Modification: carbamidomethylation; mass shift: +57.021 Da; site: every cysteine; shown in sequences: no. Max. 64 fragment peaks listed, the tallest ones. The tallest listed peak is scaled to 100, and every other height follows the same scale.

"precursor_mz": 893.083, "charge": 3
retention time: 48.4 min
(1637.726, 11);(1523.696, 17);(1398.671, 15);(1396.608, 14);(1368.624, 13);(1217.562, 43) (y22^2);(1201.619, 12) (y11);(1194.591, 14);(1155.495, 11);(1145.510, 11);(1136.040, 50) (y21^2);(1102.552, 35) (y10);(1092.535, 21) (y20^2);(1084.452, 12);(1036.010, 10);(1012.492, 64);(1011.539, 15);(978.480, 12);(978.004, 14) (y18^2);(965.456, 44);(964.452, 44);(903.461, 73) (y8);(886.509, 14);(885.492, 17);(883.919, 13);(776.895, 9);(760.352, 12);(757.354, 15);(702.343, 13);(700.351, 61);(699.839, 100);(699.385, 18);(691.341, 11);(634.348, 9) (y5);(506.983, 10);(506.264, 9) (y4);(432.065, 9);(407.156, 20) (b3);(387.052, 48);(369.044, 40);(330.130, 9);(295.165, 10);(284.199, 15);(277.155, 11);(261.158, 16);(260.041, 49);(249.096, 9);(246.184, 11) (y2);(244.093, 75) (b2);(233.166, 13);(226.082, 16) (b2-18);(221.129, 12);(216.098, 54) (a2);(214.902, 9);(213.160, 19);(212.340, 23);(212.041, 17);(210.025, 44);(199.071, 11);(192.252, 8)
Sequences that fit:
#1 NEYSNDSSIDLHTVAQPGDKMEVK (prob. 90%)
Modifications: none
Chemical formula: C112H177N31O43S
Bonds covered: 10 of 23
Order not shown by the fragments: N1-E2, N5-D6, S7-T13, A15-Q16, P17-D19, M21-E22, V23-K24

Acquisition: Digestion: trypsin. The mass spectrometer used for acquisition was Q Exactive HF.